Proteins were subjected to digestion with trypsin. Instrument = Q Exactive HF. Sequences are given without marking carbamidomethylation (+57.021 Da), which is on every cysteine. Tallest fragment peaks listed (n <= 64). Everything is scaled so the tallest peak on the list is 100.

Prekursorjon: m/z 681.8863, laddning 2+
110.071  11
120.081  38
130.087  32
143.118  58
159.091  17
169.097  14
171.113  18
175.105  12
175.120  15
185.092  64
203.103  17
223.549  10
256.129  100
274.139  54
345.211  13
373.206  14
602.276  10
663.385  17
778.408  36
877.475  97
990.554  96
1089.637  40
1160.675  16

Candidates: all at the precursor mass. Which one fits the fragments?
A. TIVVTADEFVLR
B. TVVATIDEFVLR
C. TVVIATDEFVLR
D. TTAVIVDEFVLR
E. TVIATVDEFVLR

D.

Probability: 0.99
Matched peaks: 120.081 -> F immonium | 143.118 -> int. AV-28 | 171.113 -> int. AV | 175.105 -> a2 | 175.120 -> y1 | 185.092 -> b2-18 | 203.103 -> b2 | 256.129 -> b3-18 | 274.139 -> b3 | 345.211 -> a4 | 373.206 -> b4 | 663.385 -> y5 | 778.408 -> y6 | 877.475 -> y7 | 990.554 -> y8 | 1089.637 -> y9 | 1160.675 -> y10